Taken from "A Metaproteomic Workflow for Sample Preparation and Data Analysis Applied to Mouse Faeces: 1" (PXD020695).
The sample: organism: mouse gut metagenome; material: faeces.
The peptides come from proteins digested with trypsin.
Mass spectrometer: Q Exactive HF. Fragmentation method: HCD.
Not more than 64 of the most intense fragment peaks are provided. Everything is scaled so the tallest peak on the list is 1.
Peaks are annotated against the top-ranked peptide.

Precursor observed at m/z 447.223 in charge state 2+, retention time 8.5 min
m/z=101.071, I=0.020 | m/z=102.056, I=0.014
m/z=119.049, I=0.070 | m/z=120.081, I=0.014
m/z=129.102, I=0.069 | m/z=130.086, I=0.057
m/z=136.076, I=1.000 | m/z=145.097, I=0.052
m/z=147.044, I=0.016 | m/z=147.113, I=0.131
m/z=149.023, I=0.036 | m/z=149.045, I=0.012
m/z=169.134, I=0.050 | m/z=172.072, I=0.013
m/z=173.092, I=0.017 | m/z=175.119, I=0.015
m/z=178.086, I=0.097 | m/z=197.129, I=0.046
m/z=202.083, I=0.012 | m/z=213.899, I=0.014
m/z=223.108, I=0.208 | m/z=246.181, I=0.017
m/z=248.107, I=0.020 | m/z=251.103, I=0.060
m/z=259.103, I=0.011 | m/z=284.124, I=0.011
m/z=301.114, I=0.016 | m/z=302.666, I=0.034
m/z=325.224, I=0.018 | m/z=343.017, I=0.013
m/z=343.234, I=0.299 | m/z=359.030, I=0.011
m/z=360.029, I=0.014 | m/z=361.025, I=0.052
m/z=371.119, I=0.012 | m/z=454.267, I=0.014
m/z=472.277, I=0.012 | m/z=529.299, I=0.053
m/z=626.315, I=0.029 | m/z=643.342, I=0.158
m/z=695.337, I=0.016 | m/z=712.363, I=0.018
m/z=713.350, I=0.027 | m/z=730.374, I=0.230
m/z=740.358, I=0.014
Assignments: y1 +K (147.113) | y2 +V (246.181) | y3 +P (343.234) | y4 +E (472.277) | y5 +G (529.299) | y6 +N (643.342) | y7 +S (730.374) | b2 +YS (251.103) | y1-H2O (129.102) | y1-NH3 (130.086) | y3-H2O (325.224) | y4-H2O (454.267) | y6-NH3 (626.315) | y7-H2O (712.363) | y7-NH3 (713.350) | a2 (223.108) | int. PV-CO (169.134) | int. NG (172.072) | int. PV (197.129) | int. SN (202.083) | int. SNG (259.103) | int. GEP (284.124) | int. NGE (301.114) | imm E (102.056) | imm Y (136.076)
Leading candidate: YSNGEPVK
Reliability: 0.99
Formula: C39H60N10O14; Calculated monoisotopic mass: 892.4290 Da; Measured neutral mass: 892.431 Da